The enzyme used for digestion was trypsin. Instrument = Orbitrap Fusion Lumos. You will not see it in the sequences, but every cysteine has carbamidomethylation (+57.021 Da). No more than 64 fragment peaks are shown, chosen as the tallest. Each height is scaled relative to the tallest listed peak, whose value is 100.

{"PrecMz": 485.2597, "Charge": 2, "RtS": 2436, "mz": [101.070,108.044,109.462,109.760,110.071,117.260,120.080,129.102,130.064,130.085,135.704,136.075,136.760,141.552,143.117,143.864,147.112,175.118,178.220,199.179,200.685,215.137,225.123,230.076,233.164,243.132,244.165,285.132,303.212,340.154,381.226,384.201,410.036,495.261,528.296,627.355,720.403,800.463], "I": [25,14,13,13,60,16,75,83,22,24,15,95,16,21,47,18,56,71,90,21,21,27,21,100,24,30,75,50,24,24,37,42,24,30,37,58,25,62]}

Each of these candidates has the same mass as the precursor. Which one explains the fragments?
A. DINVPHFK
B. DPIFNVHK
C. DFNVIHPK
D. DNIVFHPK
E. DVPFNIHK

Option D: DNIVFHPK. Series b and y, matched ions: 3 for A, 1 for B, 3 for C, 6 for D and 1 for E.

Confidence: confident
Fragment matches: 147.112: y1 +K | 244.165: y2 +P | 381.226: y3 +H | 528.296: y4 +F | 627.355: y5 +V | 230.076: b2 +DN | 129.102: y1-H2O | 130.085: y1-NH3 | 384.201: VFH internal | 110.071: imm(H) | 120.080: imm(F)